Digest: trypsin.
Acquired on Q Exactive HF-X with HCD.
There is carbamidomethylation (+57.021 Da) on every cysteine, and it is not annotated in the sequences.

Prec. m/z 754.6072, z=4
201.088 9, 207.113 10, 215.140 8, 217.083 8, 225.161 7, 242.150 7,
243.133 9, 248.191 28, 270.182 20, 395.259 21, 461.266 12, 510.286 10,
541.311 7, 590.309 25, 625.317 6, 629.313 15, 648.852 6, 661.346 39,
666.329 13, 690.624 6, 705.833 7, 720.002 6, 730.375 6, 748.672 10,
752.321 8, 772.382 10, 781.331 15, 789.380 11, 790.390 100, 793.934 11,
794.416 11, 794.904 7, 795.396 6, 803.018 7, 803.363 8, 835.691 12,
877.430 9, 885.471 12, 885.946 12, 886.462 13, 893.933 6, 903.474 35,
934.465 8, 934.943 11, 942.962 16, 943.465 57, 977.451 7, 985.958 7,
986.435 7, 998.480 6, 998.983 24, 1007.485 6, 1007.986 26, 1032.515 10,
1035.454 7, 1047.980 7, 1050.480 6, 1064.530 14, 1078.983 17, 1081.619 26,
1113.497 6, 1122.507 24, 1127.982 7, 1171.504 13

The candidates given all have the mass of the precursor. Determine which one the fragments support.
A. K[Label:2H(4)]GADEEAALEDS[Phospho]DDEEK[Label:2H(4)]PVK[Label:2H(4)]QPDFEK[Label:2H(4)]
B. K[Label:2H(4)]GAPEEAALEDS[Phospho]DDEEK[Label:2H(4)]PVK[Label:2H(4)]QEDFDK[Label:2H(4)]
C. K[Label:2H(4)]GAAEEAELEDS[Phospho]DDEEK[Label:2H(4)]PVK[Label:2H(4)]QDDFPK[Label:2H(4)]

(C)

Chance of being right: 99%
Assigned peaks:
201.088,int AE
215.140,int EL-CO
243.133,int EL
248.191,y2
395.259,y3
461.266,b5
510.286,y4
541.311,y9^2
590.309,b6
625.317,y5
661.346,b7
772.382,b8-H2O
790.390,b8
793.934,y13^2
885.471,b9-H2O
885.946,y15-H3PO4^2
903.474,b9
934.943,y15^2
943.465,y16-H3PO4^2
1007.986,y17-H3PO4^2
1032.515,b10
1047.980,y17-H2O^2
1064.530,y18-H3PO4^2
1081.619,y9